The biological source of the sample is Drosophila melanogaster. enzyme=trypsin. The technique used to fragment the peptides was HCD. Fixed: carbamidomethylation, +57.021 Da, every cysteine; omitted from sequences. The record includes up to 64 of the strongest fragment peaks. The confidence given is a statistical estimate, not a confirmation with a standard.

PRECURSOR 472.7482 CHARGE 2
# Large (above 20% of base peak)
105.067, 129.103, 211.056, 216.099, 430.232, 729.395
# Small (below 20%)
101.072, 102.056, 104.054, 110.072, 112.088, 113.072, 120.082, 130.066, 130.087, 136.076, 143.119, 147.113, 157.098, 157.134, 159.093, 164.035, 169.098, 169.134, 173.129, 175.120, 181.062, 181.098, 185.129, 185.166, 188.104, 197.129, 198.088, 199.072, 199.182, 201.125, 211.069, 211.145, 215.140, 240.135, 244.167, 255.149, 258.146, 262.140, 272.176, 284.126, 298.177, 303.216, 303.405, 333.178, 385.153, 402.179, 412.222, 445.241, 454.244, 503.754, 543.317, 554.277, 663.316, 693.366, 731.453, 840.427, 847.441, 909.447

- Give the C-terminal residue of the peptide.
  K, that is, lysine.

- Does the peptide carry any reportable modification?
  Modifications to report: none.

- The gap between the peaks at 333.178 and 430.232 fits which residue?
  Gap 97.054: proline (P), residue mass 97.053.

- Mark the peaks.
  147.11: y1, 262.14: y2, 333.18: y3, 430.23: y4, 543.32: y5, 729.40: y6, 216.10: b2, 402.18: b3, 129.10: y1-H2O, 130.09: y1-NH3, 412.22: y4-H2O, 840.43: y7-NH3, 198.09: b2-H2O, 199.07: b2-NH3, 385.15: b3-NH3, 188.10: a2, 169.10: internal PA, 211.15: internal LP, 284.13: internal PAD, 101.07: imm(Q), 159.09: imm(W)

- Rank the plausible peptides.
  SQWLPADK
How sure: confident
Also possible: none

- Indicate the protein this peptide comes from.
  Enolase (Eno, P15007), residues 336 to 343.